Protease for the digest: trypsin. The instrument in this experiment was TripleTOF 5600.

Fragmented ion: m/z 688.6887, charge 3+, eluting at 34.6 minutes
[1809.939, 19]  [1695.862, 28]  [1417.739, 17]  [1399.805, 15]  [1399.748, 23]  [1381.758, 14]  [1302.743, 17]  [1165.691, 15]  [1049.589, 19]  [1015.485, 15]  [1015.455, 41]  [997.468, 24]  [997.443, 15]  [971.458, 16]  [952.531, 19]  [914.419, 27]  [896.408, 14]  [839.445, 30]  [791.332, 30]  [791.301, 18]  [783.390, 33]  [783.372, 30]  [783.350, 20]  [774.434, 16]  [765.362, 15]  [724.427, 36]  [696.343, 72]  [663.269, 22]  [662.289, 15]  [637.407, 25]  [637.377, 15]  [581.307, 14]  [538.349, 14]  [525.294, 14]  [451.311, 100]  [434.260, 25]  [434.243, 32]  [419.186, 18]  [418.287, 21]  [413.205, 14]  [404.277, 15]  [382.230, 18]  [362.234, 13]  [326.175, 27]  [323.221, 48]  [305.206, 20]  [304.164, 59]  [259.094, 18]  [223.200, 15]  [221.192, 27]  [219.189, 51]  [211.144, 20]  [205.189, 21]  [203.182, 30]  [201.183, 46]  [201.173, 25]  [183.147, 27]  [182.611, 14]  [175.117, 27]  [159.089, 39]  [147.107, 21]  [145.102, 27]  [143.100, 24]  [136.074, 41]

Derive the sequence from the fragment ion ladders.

With a charge of 3+, the precursor at m/z 688.6887 amounts to 2063.044 Da as a neutral molecule.

y ladder from the C-terminus, baseline water + proton = 19.018:
y1 451.311: +432.293 = K(+304.21)
y2 637.407: +186.096 = W
y3 724.427: +87.020 = S
y4 839.445: +115.018 = D
y5 952.531: +113.086 = L/I
y6 1049.589: +97.058 = P
Step from the last y ion to MH+: 1014.46 = residues not identified by this step

b-ion series, N-terminus onward, starting at 1.007 (a proton):
b1 434.260: +433.253 = E with the terminal +304.21
b3 696.343: +262.083 = a mass that would fit D + F, or M + M
b4 783.390: +87.047 = S
b5 914.419: +131.029 = M
b6 1015.485: +101.066 = T

Partial sequence: (itraq8)-E[262.083 Da]SMTPLDSWK(itraq8). L = Leu or Ile.

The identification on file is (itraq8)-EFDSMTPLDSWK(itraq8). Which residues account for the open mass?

262.083 = FD (calculated 262.095)
The peptide's calculated mass is 2063.050 Da.

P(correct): 0.99
Fragment assignments: 451.311: y1, 696.343: b3, 159.089: W immonium, 724.427: y3, 783.390: b4, 839.445: y4, 914.419: b5, 637.407: y2, 434.260: b1, 997.468: b6-H2O, 952.531: y5, 1049.589: y6, 1015.485: b6, 765.362: b4-H2O, 896.408: b5-H2O, 525.294: y6 2+